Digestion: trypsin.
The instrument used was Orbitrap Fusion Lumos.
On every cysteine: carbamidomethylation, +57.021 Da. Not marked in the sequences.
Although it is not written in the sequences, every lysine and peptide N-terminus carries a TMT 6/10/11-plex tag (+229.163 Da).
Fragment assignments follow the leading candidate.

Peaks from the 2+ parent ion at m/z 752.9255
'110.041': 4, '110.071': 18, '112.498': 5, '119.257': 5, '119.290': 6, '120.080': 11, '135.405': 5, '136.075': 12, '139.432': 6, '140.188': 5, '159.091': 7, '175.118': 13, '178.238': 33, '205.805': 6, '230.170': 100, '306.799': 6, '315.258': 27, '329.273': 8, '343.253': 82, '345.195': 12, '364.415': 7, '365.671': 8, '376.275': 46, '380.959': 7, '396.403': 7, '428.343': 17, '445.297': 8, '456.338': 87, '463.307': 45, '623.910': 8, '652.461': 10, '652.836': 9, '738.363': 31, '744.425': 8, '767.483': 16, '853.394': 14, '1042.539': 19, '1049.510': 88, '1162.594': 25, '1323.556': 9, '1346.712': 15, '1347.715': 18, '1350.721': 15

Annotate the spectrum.
intact tag = 230.170; y7 = 1049.510; b2 = 456.338; b1 = 343.253; y1 = 376.275; y2 = 463.307; y4 = 738.363; a1 = 315.258; y8 = 1162.594; b7 = 1042.539; a2 = 428.343; b5 = 767.483; y5 = 853.394; b4 = 652.461; y2-H2O = 445.297

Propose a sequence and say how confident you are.
LLPVDCDSK
Conf.: 0.99
Alternative assignments: nothing close

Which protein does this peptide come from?
LEM domain-containing protein (LEMD2, A0ABI7YTS9), residues 293 to 301.

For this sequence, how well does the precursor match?
The calculated m/z comes out at 752.9259, for an error of -0.5 ppm.